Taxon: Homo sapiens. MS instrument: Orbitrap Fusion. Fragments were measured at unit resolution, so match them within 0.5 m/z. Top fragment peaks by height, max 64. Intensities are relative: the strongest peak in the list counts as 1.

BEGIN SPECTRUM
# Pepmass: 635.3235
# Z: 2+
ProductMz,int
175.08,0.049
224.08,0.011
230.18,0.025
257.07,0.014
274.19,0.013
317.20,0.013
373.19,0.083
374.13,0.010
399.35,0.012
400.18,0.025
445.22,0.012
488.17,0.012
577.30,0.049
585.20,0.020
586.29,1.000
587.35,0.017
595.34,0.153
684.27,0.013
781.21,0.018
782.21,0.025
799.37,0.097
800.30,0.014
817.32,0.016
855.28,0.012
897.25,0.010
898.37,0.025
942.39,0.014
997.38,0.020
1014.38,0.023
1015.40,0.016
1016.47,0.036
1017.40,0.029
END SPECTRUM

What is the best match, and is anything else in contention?
[TMT6plex]-SGAAS[Phospho]VDVVR - 99%

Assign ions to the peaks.
175.08 is y1 | 274.19 is y2 | 373.19 is y3 | 317.20 is b1 | 782.21 is b6 | 799.37 is b7-H3PO4 | 898.37 is b8-H3PO4 | 997.38 is b9-H3PO4 | 586.29 is precursor-H3PO4++ | 800.30 is b7-H3PO4 isotope

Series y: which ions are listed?
y1, y2 and y3.